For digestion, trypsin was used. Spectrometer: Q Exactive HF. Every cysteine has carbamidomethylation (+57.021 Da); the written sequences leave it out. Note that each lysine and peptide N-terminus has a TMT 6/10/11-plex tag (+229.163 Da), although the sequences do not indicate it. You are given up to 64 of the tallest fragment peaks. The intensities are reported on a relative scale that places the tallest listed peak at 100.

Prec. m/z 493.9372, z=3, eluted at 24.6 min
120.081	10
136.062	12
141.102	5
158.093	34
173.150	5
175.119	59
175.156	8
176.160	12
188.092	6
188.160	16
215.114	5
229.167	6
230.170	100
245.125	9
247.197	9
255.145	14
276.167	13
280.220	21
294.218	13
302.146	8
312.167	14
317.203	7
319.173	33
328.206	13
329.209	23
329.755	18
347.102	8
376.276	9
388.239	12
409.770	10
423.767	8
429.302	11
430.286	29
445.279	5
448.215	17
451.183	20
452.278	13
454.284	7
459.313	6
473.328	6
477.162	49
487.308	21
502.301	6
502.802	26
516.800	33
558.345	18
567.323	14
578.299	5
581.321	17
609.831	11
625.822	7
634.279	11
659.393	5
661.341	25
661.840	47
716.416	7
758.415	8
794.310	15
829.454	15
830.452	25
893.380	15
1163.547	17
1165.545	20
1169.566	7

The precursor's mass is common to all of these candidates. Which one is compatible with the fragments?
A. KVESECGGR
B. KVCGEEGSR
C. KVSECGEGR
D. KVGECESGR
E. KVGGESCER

Which one? B, KVCGEEGSR. Matched b and y ion counts: 4 for A, 12 for B, 4 for C, 8 for D and 4 for E.

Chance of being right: 0.99
Fragment annotation: 175.119 (y1), 319.173 (y3), 448.215 (y4), 634.279 (y6), 794.310 (y7), 893.380 (y8), 294.218 (b1 2+), 423.767 (b3 2+), 452.278 (b4 2+), 516.800 (b5 2+), 581.321 (b6 2+), 609.831 (b7 2+), 158.093 (y1-NH3), 245.125 (y2-NH3), 302.146 (y3-NH3), 347.102 (CGE internal), 230.170 (intact tag)
Likely interfering peptide: SAVATGPR, 2+, precursor 494.29. Ions: 388.239 (b2), 487.308 (b3), 558.345 (b4), 659.393 (b5), 716.416 (b6)